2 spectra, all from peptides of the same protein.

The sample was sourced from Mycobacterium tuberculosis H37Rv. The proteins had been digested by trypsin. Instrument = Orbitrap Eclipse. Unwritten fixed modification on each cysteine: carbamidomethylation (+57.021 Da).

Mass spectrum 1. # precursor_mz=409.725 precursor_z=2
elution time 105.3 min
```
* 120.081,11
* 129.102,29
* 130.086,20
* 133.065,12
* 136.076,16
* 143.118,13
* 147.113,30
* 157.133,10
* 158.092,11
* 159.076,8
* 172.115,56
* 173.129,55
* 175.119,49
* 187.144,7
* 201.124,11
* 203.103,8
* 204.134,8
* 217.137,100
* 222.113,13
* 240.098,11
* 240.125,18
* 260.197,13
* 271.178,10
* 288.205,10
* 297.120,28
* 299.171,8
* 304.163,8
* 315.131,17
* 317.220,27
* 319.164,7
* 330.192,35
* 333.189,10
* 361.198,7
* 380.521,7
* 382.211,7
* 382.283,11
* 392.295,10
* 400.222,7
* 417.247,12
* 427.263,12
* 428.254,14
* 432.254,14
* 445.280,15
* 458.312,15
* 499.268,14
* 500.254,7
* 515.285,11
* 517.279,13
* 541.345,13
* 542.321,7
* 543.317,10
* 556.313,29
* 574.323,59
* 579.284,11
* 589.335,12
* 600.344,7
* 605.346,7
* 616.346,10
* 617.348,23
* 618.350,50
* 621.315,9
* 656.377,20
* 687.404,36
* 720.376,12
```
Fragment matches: 147.11 y1 +K, 260.20 y2 +L, 317.22 y3 +G, 445.28 y4 +Q, 574.32 y5 +E, 687.40 y6 +I, 129.10 y1-H2O, 130.09 y1-NH3, 428.25 y4-NH3, 556.31 y5-H2O, 217.14 a2, 297.12 internal EQG-H2O, 299.17 internal QGL, 315.13 internal EQG
Proposed peptide: MIEQGLK
Confidence: 99%

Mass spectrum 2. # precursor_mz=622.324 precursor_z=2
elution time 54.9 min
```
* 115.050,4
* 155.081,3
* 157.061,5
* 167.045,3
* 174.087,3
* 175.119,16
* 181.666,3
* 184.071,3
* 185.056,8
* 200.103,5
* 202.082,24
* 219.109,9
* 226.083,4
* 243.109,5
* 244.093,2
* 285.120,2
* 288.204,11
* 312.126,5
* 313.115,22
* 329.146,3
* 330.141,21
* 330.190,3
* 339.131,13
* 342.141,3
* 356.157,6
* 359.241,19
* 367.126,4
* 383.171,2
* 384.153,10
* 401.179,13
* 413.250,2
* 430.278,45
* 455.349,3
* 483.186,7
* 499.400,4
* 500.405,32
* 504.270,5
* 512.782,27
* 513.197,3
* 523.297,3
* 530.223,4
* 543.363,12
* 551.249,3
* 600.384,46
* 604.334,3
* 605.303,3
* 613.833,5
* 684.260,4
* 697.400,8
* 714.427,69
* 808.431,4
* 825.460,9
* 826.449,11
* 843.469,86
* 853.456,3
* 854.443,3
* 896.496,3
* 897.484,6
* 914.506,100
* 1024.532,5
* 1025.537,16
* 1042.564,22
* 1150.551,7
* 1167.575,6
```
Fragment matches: 175.12 y1 +R, 288.20 y2 +L, 359.24 y3 +A, 430.28 y4 +A, 543.36 y5 +I, 600.38 y6 +G, 714.43 y7 +N, 843.47 y8 +E, 914.51 y9 +A, 1042.56 y10 +Q, 202.08 b2 +SN, 330.14 b3 +Q, 401.18 b4 +A, 530.22 b5 +E, 413.25 y4-NH3, 697.40 y7-NH3, 825.46 y8-H2O, 826.45 y8-NH3, 896.50 y9-H2O, 897.48 y9-NH3, 1025.54 y10-NH3, 512.78 y10-H2O++, 184.07 b2-H2O, 185.06 b2-NH3, 313.12 b3-NH3, 383.17 b4-H2O, 384.15 b4-NH3, 513.20 b5-NH3, 684.26 b7-NH3, 174.09 a2, 200.10 internal QA, 226.08 internal EN-H2O, 243.11 internal NQ, 244.09 internal EN, 329.15 internal QAE
Proposed peptide: SNQAENGIAALR
Confidence: 99%

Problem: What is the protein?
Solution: Cell division protein FtsZ (ftsZ, P9WN95).

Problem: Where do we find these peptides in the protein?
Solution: MIEQGLK (27-33), SNQAENGIAALR (141-152).

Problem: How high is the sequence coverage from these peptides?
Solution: A total of 19 of 379 residues (5%).